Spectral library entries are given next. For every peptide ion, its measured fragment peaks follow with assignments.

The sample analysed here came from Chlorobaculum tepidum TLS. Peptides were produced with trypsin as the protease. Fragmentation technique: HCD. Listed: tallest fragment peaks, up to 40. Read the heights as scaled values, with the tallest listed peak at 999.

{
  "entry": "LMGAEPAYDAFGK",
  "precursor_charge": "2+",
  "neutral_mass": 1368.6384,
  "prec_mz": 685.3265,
  "data": [[185.165, 84], [189.069, 85, "int. MG"], [197.128, 77], [204.134, 100, "y2"], [217.136, 592, "a2"], [234.123, 102], [245.131, 197, "b2"], [251.150, 64], [258.108, 153, "int. GAE"], [260.106, 131, "int. MGA"], [268.108, 267], [285.134, 294], [294.148, 75], [302.153, 286, "b3"], [325.202, 136], [350.134, 92, "int. AYD"], [351.202, 133, "y3"], [353.197, 126], [373.189, 97, "b4"], [389.149, 93, "int. MGAE"], [398.218, 157], [401.181, 66], [422.239, 165, "y4"], [434.713, 115, "y8(2+)"], [447.187, 212, "int. PAYD"], [466.280, 92], [490.230, 69, "y9-H2O(2+)"], [504.286, 77], [518.225, 152, "int. PAYDA"], [537.266, 154, "y5"], [600.278, 214], [646.297, 78], [665.293, 98, "int. PAYDAF"], [700.330, 142, "y6"], [771.365, 93, "y7"], [868.419, 999, "y8"], [997.458, 145, "y9"], [1007.481, 68], [1043.459, 73], [1125.521, 422, "y11"]]
}
Certainty: 0.99

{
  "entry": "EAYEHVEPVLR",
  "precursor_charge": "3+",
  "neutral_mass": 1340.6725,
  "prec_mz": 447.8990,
  "data": [[183.076, 127, "b2-H2O"], [197.129, 93, "int. PV"], [209.140, 127, "int. HV-CO"], [215.139, 75], [221.103, 126], [237.135, 99, "int. HV"], [242.666, 118, "y4(2+)"], [249.098, 260, "int. EH-H2O"], [265.118, 52], [267.109, 196, "int. EH"], [271.177, 99, "y2-NH3"], [274.188, 86], [280.651, 60], [288.203, 251, "y2"], [304.162, 64], [348.167, 133, "int. EHV-H2O"], [361.027, 51], [362.027, 60], [366.178, 109, "int. EHV"], [387.272, 200, "y3"], [425.251, 240, "y7(2+)"], [430.173, 213, "int. YEH"], [467.298, 80, "y4-NH3"], [477.210, 50], [480.767, 84, "y8-H2O(2+)"], [484.325, 999, "y4"], [490.227, 93], [550.299, 74], [571.304, 55, "y9(2+)"], [584.247, 115], [595.357, 128, "y5-H2O"], [603.310, 76], [612.242, 286, "b5-H2O"], [613.367, 335, "y5"], [665.325, 178], [711.310, 91, "b6-H2O"], [712.436, 450, "y6"], [740.369, 67], [840.352, 71, "b7-H2O"], [849.495, 88, "y7"]]
}
Certainty: 0.99